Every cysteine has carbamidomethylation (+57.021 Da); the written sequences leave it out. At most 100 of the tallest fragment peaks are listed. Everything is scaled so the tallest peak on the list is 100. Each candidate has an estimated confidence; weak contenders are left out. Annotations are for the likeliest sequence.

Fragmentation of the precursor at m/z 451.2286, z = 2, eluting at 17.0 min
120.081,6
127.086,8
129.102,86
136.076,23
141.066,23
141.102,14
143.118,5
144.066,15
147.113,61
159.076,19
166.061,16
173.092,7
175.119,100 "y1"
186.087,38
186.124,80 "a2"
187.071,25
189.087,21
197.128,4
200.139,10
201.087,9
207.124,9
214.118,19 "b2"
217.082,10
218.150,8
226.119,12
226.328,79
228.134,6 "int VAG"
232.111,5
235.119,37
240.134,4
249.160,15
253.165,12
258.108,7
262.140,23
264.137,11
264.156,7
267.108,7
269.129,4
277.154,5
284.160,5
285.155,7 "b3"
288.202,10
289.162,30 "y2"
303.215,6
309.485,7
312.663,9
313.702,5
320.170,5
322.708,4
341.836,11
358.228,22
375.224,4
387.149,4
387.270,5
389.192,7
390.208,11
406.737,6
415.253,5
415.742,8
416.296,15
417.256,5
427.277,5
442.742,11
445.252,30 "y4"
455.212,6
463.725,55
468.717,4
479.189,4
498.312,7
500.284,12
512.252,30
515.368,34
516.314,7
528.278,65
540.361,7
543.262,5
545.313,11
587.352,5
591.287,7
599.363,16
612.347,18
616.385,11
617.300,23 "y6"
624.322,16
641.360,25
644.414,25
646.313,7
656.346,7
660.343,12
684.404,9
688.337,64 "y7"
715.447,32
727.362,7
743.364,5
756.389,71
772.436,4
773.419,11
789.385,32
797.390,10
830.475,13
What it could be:
* NVAGDGVNR (very high)
Elemental formula: C35H60N14O14
Observed mass: 900.443 Da
Apparently also in the isolation window: DTLPHEDQGKGR, 3+, precursor 451.56. Ions: 217.082 -> b2 | 417.256 -> y4 | 545.313 -> y5 | 660.343 -> y6 | 789.385 -> y7

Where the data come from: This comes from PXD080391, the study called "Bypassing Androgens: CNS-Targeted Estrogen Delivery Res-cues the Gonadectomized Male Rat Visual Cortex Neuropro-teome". In terms of species, the sample is from Rattus norvegicus. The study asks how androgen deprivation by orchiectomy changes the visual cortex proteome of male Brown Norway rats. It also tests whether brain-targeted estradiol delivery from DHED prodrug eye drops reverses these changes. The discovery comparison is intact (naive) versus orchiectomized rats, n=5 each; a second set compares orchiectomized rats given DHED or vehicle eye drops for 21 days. The peptides come from proteins digested with trypsin. Mass spectrometer used: Orbitrap Exploris 480.